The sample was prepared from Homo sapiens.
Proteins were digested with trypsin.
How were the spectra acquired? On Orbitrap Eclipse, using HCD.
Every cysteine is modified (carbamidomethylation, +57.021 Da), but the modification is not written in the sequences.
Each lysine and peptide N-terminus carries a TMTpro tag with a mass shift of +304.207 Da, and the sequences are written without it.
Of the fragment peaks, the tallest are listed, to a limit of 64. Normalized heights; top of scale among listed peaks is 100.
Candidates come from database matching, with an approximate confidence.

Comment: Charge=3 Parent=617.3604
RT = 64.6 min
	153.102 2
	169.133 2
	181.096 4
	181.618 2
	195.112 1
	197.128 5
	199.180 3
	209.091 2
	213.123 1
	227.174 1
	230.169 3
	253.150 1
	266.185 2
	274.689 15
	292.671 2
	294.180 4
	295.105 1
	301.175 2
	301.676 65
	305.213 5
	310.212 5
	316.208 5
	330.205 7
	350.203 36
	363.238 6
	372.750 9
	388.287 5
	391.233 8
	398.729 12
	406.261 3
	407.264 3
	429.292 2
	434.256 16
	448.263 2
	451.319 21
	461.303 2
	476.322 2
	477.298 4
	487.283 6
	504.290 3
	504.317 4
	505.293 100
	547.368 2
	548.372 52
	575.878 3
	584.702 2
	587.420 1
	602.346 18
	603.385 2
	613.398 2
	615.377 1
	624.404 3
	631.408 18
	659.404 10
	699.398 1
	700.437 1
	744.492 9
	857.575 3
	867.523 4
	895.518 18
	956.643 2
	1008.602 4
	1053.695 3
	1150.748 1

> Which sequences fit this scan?
EAPPPVLLT(+79.97)PK
Confidence: 0.99
Other candidates: none

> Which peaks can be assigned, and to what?
* 451.319 = y1
* 548.372 = y2
* 274.689 = y2(2+)
* 434.256 = b1
* 505.293 = b2
* 602.346 = b3
* 699.398 = b4
* 895.518 = b6
* 1008.602 = b7
* 631.408 = y3-98
* 316.208 = y3-98(2+)
* 744.492 = y4-98
* 372.750 = y4-98(2+)
* 857.575 = y5-98
* 429.292 = y5-98(2+)
* 956.643 = y6-98
* 1053.695 = y7-98
* 1150.748 = y8-98
* 575.878 = y8-98(2+)
* 624.404 = y9-98(2+)
* 487.283 = b2-18
* 406.261 = a1
* 477.298 = a2
* 867.523 = a6
* 584.702 = p-98(3+)
* 169.133 = internal PV-28
* 195.112 = internal PP
* 197.128 = internal PV
* 199.180 = internal LL-28
* 227.174 = internal LL
* 294.180 = internal PPV
* 295.105 = internal LT(+79.97)
* 310.212 = internal PVL
* 391.233 = internal PPPV
* 407.264 = internal PPVL
* 504.317 = internal PPPVL
* 305.213 = intact tag

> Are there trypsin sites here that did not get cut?
Zero missed sites.

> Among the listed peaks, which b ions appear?
b1, b2, b3, b4, b6 and b7.